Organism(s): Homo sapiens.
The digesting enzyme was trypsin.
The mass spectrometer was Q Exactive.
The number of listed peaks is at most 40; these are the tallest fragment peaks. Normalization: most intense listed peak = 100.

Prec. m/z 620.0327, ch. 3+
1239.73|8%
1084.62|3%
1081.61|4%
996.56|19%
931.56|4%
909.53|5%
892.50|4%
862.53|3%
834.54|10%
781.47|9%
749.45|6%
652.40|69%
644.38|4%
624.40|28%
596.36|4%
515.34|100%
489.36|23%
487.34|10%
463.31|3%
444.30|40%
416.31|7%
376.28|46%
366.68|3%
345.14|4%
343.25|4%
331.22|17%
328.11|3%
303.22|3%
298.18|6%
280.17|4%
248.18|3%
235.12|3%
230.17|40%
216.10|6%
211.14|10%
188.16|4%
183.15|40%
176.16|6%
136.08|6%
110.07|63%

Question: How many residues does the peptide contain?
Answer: The peptide is 12 residues long.

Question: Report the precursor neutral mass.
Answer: Multiplying (m/z − 1.00728) by 3 gives a neutral mass of 1857.076 Da.

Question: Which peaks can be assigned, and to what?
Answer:
mz,ion
376.28,y1+
489.36,y2+
781.47,y4+
909.53,y5+
996.56,y6+
331.22,b1+
444.30,b2+
515.34,b3+
652.40,b4+
749.45,b5+
862.53,b6+
892.50,y5-NH3+
931.56,b7-H2O+
303.22,a1+
416.31,a2+
487.34,a3+
624.40,a4+
834.54,a6+
183.15,PI-CO internal
211.14,PI internal
216.10,SQ internal
235.12,HP internal
280.17,PIS-H2O internal
298.18,PIS internal
345.14,SQE internal
110.07,imm H
136.08,imm Y
230.17,tag ion

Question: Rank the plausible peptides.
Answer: (tmt)-TLAHPISQEYLK(tmt) 0.99